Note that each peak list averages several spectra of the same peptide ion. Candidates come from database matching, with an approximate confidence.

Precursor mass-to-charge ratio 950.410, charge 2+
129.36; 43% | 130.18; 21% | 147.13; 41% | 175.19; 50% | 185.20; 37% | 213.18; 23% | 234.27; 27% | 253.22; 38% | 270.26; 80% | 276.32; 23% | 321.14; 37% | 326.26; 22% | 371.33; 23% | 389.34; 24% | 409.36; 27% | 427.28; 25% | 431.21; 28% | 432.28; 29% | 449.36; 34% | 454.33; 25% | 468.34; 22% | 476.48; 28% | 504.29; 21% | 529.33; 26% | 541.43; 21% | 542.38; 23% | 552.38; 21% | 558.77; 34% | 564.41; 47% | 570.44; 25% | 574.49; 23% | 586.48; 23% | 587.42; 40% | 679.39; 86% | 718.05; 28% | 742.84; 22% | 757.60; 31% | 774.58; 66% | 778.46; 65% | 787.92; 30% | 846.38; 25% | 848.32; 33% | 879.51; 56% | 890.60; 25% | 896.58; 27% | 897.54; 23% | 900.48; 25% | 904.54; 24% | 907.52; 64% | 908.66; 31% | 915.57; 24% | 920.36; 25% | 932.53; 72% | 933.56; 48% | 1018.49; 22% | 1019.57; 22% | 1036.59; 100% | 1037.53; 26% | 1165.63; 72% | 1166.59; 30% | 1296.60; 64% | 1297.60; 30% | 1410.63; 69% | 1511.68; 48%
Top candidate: SSLTTNMEEEVDDQSSK [very strong, 99%]
Formula: C74H122N20O36S | Calculated monoisotopic mass: 1898.8051 Da | Explained intensity: 53% | Bond coverage: 13 of 16 | Order not fixed by the main ion series: L3-T4, S16-K17
Matched peaks: y2 (234.27); y3 (321.14); y4 (449.36); y5 (564.41); y6 (679.39); y7 (778.46); y8 (907.52); y8(2+) (454.33); y9 (1036.59); y10 (1165.63); y11 (1296.60); y12 (1410.63); y13 (1511.68); b2 (175.19); b4 (389.34); y4-17 (432.28); y9-18 (1018.49); y10-18(2+) (574.49); b3-18 (270.26); b4-18 (371.33); b6-18 (586.48); b6-17 (587.42); b8-18 (846.38); a2 or y1 (147.13); y8 iso1 (908.66); y9 iso1 (1037.53); y10 iso1 (1166.59); y11 iso1 (1297.60)

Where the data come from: The sample was sourced from Zea mays. The data were collected using HCD fragmentation. Fragment tolerance: 0.5 m/z.